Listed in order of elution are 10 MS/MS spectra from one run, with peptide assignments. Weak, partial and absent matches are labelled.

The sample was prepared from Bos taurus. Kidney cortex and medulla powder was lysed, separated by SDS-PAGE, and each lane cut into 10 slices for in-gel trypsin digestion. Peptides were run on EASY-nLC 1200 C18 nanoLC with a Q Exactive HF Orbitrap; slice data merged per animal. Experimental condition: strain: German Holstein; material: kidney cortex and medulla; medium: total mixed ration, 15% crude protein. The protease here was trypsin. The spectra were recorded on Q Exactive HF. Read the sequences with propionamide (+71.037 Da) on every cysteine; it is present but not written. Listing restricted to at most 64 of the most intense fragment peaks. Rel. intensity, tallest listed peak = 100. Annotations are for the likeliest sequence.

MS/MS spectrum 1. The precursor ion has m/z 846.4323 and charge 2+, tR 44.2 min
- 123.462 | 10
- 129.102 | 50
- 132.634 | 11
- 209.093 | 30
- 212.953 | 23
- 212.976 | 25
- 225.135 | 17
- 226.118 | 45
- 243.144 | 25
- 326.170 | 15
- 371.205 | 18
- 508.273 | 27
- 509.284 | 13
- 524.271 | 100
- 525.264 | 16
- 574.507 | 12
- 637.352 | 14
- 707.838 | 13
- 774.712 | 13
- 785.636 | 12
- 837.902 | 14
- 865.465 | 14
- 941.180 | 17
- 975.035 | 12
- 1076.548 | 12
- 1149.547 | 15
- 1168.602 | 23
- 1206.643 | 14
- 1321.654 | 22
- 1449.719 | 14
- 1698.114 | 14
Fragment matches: 129.10 y1-H2O, 225.14 b2-H2O, 226.12 b2-NH3, 243.14 b2, 371.21 b3, 524.27 y4, 637.35 y5, 1168.60 b10, 1206.64 y10, 1321.65 y11, 1449.72 y12
Interpretation: NKQDLDINNIP(ox)TYK (confidence 0.35)
Observed mass: 1690.850 Da

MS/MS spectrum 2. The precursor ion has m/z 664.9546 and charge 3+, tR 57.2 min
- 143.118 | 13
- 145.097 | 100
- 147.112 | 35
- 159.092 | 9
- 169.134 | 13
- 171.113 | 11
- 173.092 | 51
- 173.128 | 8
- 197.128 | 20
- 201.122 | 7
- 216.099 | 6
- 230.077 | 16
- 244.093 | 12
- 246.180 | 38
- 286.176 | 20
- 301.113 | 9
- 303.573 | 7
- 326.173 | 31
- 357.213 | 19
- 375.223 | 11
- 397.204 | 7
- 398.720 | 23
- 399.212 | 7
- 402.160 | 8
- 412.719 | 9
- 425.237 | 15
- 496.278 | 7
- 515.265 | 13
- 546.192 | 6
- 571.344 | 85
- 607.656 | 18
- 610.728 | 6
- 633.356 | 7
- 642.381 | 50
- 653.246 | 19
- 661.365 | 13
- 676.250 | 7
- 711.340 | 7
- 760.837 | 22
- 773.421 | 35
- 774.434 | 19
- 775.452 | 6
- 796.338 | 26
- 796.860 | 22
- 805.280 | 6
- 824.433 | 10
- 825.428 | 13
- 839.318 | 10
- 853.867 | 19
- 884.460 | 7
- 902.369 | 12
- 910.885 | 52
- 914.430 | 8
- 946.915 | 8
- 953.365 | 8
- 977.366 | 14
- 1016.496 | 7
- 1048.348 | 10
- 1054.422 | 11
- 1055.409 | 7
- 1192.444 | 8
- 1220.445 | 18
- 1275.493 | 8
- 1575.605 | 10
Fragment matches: 145.10 a2, 147.11 y1, 169.13 internal PV-CO, 173.09 b2, 197.13 internal PV, 216.10 internal NE-CO, 230.08 internal ND, 244.09 internal NE, 246.18 y2, 286.18 y5++, 301.11 internal AND, 326.17 internal PVE, 357.21 y3-H2O, 375.22 y3, 402.16 b4, 425.24 internal PVEV, 571.34 y5, 642.38 y6, 676.25 b7-NH3, 760.84 y13++, 773.42 y7, 853.87 y15++, 884.46 y8-H2O, 902.37 y16-NH3++, 910.89 y16++, 977.37 b9, 1016.50 y9, 1192.44 a11, 1220.45 b11
Interpretation: TANDAGYFDNEMAPVEVK plus a sodium ion in place of a proton (+21.982 Da), site not determined (confidence 0.90)
Observed mass: 1991.842 Da

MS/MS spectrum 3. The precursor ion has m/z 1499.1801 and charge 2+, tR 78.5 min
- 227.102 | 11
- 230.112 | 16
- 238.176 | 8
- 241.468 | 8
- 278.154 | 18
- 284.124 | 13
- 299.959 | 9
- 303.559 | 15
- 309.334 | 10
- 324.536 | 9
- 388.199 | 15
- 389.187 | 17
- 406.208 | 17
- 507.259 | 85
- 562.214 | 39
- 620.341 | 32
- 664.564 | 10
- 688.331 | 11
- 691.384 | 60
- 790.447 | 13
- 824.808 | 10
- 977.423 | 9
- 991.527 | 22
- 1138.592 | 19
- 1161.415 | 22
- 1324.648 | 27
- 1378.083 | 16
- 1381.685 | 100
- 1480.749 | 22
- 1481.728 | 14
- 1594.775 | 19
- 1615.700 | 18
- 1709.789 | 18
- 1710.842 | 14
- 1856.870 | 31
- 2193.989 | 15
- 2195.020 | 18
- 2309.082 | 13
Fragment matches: 227.10 internal PE, 230.11 internal TQ, 278.15 y2, 284.12 internal PEG, 388.20 y3-H2O, 389.19 y3-NH3, 406.21 y3, 507.26 y4, 562.21 internal PEGYD, 620.34 y5, 688.33 b7, 691.38 y6, 790.45 y7, 991.53 y9, 1138.59 y10, 1324.65 y12, 1378.08 y24++, 1381.69 y13, 1480.75 y14, 1594.78 y15, 1615.70 b14, 1709.79 y16, 1856.87 y17, 2193.99 y19
Interpretation: VAAPEGYDCYFDNVGGEFSNVAITQMK as its M+1 isotope (confidence 0.99)
Chemical formula: C132H194N32O44S2
Backbone bonds with an ion: 17 of 26
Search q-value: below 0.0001
Observed mass: 2996.346 Da (M+1 peak)
Order not fixed by the main ion series: V1-A3, P4-Y7, C9-Y10, G16-E17, S19-N20, M26-K27

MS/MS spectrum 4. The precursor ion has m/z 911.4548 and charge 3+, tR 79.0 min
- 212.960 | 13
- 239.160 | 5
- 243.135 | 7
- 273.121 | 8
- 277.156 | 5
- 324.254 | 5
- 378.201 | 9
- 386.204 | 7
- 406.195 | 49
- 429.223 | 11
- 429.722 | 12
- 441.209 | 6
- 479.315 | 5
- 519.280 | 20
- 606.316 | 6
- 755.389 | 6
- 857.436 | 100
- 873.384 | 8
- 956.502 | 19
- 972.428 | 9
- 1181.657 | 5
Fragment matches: 243.14 b2, 273.12 internal SGQ, 277.16 internal IY, 378.20 a3, 386.20 internal ISGQ, 406.20 b3, 429.22 y9++, 429.72 y9++ isotope, 441.21 internal PASGQ, 519.28 b4, 606.32 b5, 755.39 y16++, 857.44 y9, 956.50 y10
Interpretation: (fo)-TIYISGQLGM(ox)DPASGQLVPGGVAEEAK (confidence 0.40)
Observed mass: 2731.343 Da

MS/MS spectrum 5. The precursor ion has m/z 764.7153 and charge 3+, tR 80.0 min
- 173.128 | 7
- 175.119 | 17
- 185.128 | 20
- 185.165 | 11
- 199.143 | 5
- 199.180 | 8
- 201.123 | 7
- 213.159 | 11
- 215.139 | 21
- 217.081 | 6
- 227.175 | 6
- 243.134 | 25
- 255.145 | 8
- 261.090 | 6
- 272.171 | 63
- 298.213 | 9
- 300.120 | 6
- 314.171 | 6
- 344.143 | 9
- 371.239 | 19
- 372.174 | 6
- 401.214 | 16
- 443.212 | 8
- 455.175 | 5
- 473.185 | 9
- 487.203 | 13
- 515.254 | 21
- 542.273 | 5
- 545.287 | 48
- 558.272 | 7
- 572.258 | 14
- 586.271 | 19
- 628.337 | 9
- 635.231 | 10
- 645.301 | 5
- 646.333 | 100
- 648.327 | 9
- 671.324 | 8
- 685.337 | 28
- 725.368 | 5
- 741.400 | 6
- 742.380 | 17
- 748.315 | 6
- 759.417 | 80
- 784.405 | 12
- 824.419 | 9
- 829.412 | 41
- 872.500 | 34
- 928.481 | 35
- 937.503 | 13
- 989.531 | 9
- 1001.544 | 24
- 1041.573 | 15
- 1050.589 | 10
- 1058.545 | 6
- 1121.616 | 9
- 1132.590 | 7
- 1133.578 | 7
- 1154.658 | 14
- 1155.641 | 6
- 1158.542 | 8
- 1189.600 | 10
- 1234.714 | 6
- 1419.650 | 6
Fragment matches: 173.13 internal VT-CO, 175.12 y1, 199.14 internal VV, 199.18 internal LL-CO, 201.12 internal VT, 215.14 a2, 217.08 internal TD, 227.18 internal LL, 243.13 b2, 255.15 y2-NH3, 261.09 internal ME, 272.17 y2, 298.21 internal VVV, 314.17 internal DVV, 344.14 internal EDV, 371.24 y3, 372.17 b3, 443.21 internal EDVV, 473.19 internal EEDV, 487.20 b4, 545.29 y4, 558.27 a5, 586.27 b5, 646.33 y5, 685.34 b6, 741.40 y6-H2O, 742.38 y6-NH3, 759.42 y6, 784.41 b7, 872.50 y7, 1001.54 y8, 1132.59 y9, 1158.54 b11, 1189.60 y10
Interpretation: IEEDVVVTDTGMELLTCVPR as its M+2 isotope (confidence 0.99)
Chemical formula: C97H164N24O35S2
Backbone bonds with an ion: 16 of 19
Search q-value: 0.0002
Observed mass: 2291.124 Da (M+2 peak)
Order not fixed by the main ion series: I1-E2, T8-T10

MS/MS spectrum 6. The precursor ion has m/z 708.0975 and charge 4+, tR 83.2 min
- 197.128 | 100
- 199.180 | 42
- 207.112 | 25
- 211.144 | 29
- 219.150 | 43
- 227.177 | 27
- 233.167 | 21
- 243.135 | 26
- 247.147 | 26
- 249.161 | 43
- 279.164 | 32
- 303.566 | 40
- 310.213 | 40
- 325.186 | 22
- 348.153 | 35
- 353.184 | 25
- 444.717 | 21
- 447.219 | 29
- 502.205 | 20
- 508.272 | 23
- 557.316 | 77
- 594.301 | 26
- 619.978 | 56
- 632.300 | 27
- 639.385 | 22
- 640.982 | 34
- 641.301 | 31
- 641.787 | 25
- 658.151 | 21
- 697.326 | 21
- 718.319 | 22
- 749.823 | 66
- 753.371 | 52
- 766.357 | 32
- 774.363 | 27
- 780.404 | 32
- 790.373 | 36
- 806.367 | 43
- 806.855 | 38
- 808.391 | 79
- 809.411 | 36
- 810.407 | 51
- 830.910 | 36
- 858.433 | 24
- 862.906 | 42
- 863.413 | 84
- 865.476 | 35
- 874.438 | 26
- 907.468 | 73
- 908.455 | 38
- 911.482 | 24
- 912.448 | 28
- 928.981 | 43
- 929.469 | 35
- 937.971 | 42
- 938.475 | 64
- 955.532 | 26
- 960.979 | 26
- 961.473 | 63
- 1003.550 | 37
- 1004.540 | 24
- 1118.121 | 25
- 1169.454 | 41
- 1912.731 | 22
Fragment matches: 211.14 b2, 310.21 internal PVI, 640.98 y16+++, 641.79 y10++, 749.82 y12++, 766.36 y6-CH4SO, 774.36 y13-CH4SO++, 790.37 b7-H2O, 806.37 y13++, 808.39 b7, 830.91 y14-CH4SO++, 862.91 y14++, 863.41 y14++ isotope, 907.47 b8, 912.45 y15++, 960.98 y16++, 961.47 y16++ isotope
Interpretation: LPYSPSYVPVILSELSDHM(ox)TFMER as its M+2 isotope (confidence 0.60) / LPYSPSYVPVILSELSDHMTFM(ox)ER as its M+2 isotope (confidence 0.30)
Same sequence; the site is what is uncertain.
Observed mass: 2828.361 Da (M+2 peak)

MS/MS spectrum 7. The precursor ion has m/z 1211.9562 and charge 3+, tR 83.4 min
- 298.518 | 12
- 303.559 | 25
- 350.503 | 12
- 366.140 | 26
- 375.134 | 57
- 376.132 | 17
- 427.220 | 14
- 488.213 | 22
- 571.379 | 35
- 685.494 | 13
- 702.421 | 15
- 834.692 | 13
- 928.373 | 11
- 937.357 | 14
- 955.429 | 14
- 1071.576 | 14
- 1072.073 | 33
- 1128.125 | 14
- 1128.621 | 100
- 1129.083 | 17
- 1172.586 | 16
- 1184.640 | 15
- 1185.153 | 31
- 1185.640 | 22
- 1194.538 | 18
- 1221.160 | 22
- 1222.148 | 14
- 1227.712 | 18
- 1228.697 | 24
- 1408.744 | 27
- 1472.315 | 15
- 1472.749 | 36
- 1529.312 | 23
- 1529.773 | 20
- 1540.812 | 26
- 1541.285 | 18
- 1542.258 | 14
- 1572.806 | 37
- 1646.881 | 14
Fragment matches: 375.13 b3, 427.22 internal VPTE, 488.21 b4, 571.38 y5, 702.42 y6, 1072.07 y19++, 1128.62 y10, 1185.15 y21++, 1194.54 b21-NH3++, 1227.71 y11, 1472.75 y26++, 1529.31 y27++, 1540.81 y28-CH4SO++, 1572.81 y28++
Interpretation: MDQLSLEDM(ox)LAILRPSLTN(deam)MDVPTEVMPTIIK as its M+2 isotope (confidence 0.85)
Chemical formula: C157H267N37O52S4
Backbone bonds with an ion: 10 of 31
Observed mass: 3632.847 Da (M+2 peak)
Order not fixed by the main ion series: M1-Q3, E7-A11, R14-D21, P23-V26, P28-K32

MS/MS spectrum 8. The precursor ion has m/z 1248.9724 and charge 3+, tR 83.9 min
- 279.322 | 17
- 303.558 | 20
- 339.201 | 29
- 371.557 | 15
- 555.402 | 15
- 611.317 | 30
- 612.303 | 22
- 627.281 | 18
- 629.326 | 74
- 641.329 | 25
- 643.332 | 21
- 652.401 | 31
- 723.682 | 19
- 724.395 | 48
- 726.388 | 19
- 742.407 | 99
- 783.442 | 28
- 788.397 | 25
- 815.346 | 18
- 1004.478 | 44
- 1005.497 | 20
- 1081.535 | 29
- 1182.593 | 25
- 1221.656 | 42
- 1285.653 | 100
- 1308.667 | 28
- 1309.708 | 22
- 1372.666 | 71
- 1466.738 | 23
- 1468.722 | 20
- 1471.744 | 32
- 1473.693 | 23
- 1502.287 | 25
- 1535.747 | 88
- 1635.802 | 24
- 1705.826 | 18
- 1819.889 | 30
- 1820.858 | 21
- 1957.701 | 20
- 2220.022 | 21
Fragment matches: 339.20 internal IPQ, 611.32 b7-H2O, 612.30 b7-NH3, 629.33 b7, 641.33 y5, 643.33 y11++, 652.40 internal PQISLI, 724.40 b8-H2O, 742.41 b8, 788.40 y6, 1004.48 y8, 1081.54 y20++, 1221.66 y11-CH4SO, 1285.65 y11, 1372.67 y12, 1471.74 y13-CH4SO, 1535.75 y13, 1635.80 y31++, 1705.83 y15, 1819.89 y17
Interpretation: NVTASGVIPQISLIMGPCAGGAVYSPALTDFTFM(ox)VK as its M+2 isotope (confidence 0.90)
Chemical formula: C168H268N40O50S3
Backbone bonds with an ion: 12 of 35
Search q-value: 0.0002
Observed mass: 3743.895 Da (M+2 peak)
Order not fixed by the main ion series: N1-S5, G6-V7, P9-G16, P17-A19, A22-V23, P26-L28, T29-D30, T32-K36

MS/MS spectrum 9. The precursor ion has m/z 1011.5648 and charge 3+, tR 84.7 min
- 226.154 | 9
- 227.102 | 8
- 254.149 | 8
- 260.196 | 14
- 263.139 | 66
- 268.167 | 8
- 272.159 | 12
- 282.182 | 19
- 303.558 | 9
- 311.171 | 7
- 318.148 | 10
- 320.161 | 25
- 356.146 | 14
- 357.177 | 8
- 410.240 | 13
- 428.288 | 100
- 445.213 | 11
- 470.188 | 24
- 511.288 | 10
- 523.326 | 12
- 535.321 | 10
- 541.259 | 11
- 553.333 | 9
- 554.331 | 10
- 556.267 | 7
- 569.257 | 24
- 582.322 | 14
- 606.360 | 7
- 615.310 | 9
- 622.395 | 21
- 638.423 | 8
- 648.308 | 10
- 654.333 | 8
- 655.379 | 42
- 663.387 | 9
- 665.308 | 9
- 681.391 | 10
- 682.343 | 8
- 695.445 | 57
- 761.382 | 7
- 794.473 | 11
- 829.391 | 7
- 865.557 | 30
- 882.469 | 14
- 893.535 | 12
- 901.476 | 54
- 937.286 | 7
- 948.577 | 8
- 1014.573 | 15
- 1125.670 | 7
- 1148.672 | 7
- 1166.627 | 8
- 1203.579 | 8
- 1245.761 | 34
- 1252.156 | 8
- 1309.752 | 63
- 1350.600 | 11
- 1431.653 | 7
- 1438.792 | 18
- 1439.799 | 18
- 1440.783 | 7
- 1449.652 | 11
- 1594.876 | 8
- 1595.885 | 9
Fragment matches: 227.10 internal EP, 254.15 b3-H2O, 260.20 y2, 268.17 internal IGP, 272.16 b3, 282.18 internal PLA, 318.15 internal IM(ox)G, 357.18 internal AGVE, 410.24 internal PLAQ, 428.29 y4, 445.21 internal PSIM(ox), 523.33 internal PLAQI, 535.32 b6-H2O, 553.33 b6, 554.33 b6 isotope, 622.40 internal PLAQIV, 638.42 y6, 655.38 y13++, 663.39 b7-H2O, 681.39 b7, 695.45 y7, 794.47 b8, 865.56 y9, 893.54 b9, 1125.67 y11, 1166.63 y23-H2O++, 1245.76 y13-CH4SO, 1309.75 y13, 1438.79 y14, 1439.80 y14 isotope, 1594.88 y16, 1595.89 y16 isotope
Interpretation: GLTPLAQIVSWAQAGVEPSIM(ox)GIGPIPAIK as its M+2 isotope (confidence 0.90)
Chemical formula: C139H228N34O39S
Backbone bonds with an ion: 14 of 29
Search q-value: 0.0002
Observed mass: 3031.673 Da (M+2 peak)
Order not fixed by the main ion series: G1-T3, P4-A6, S10-A14, G15-V16, P18-S19, I20-M21, G22-I23, P25-I26, P27-A28, I29-K30

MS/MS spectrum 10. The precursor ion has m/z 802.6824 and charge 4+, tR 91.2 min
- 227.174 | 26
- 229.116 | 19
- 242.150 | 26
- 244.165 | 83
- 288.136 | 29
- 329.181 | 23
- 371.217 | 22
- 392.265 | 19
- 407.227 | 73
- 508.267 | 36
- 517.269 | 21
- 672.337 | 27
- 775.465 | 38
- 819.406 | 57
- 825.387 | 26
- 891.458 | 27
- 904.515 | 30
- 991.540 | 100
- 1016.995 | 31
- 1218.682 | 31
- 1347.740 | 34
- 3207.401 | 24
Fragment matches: 242.15 internal LQ, 244.17 y2, 288.14 b2, 329.18 internal LNT, 407.23 y3, 672.34 b6, 775.47 y7, 819.41 b7, 904.52 y8, 991.54 y9, 1218.68 y11
Interpretation: ICLAEAFLTADTVLNTLQNISEGLVVYPK as its M+1 isotope (confidence 0.85)
Chemical formula: C145H236N34O45S
Backbone bonds with an ion: 9 of 28
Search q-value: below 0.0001
Observed mass: 3206.700 Da (M+1 peak)
Order not fixed by the main ion series: I1-C2, L3-A6, L8-Q18, N19-I20, G23-V26, P28-K29